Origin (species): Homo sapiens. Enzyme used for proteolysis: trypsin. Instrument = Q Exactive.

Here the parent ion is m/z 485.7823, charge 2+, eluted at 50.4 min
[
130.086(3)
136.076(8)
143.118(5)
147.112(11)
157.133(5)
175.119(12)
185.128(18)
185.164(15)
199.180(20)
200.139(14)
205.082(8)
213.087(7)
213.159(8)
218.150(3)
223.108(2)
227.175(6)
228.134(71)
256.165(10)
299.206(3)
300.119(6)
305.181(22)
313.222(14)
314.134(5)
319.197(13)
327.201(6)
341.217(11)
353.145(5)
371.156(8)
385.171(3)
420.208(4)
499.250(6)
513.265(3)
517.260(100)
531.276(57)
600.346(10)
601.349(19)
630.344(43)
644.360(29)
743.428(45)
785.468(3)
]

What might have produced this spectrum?
#1 QVLIPDSAK (prob. 0.99)

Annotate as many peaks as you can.
517.260 [y(5)], 228.134 [b(2)], 743.428 [y(7)], 630.344 [y(6)], 305.181 [y(3)], 199.180 [internal LI-CO], 185.164 [internal VL-CO], 313.222 [a(3)], 200.139 [a(2)], 147.112 [y(1)], 341.217 [b(3)], 213.159 [internal VL], 371.156 [internal PDSA], 213.087 [internal PD], 499.250 [y(5)-H2O], 227.175 [internal LI], 300.119 [internal PDS], 420.208 [y(4)], 218.150 [y(2)], 130.086 [y(1)-NH3]

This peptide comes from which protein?
Periostin (POSTN, Q15063), residues 363 to 371.

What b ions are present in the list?
b2 and b3.